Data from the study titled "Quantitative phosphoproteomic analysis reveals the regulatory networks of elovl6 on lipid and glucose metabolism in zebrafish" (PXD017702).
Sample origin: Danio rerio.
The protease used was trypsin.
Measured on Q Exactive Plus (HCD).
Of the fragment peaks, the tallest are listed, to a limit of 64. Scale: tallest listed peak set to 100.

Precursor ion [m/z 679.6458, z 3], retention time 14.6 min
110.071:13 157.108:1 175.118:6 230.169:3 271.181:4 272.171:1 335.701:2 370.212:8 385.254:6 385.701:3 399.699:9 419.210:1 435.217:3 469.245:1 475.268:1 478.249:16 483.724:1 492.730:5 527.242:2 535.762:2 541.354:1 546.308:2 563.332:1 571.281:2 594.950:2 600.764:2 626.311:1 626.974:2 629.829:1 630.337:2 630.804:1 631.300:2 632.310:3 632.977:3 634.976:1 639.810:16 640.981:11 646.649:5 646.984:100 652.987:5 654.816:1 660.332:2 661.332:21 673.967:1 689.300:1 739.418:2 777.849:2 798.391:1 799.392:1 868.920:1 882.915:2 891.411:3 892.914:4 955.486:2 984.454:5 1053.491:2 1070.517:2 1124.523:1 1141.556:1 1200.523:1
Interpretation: [TMT6plex]-SSAADHADTDS[Phospho]ERPLR (near certain)
Elemental formula: C76[13C]4H131N25[15N]O34P | Theoretical neutral mass: 2035.9163 Da | Intensity explained: 79% | Protein: Wu:fc75a09 (wu:fc75a09, A0A2R8Q1H7) | Protein positions: 215-230 | Taxon: Danio rerio | Order taken from the database: S1-A3, T9-D10, P14-L15
Interpreted peaks: immonium H = 110.07 | y1-18 = 157.11 | y1 = 175.12 | cleaved tag = 230.17 | y4(2+) = 271.18 | y5(2+) = 335.70 | y6-98(2+) = 370.21 | y3 = 385.25 | b6(2+) = 399.70 | b7(2+) = 435.22 | b3 = 475.27 | y8-98(2+) = 478.25 | b8-18(2+) = 483.72 | b8(2+) = 492.73 | y8(2+) = 527.24 | y9-98(2+) = 535.76 | y4 = 541.35 | b4 = 546.31 | y10-98(2+) = 571.28 | b10(2+) = 600.76 | y11-98(2+) = 639.81 | precursor-98(3+) = 646.98 | b5 = 661.33 | precursor-17(3+) = 673.97 | y6-98 = 739.42 | b13-98(2+) = 777.85 | b6 = 798.39 | b15-98(2+) = 882.92 | y8-98 = 955.49 | b8 = 984.45 | y9-98 = 1070.52 | y10-98 = 1141.56 | b10 = 1200.52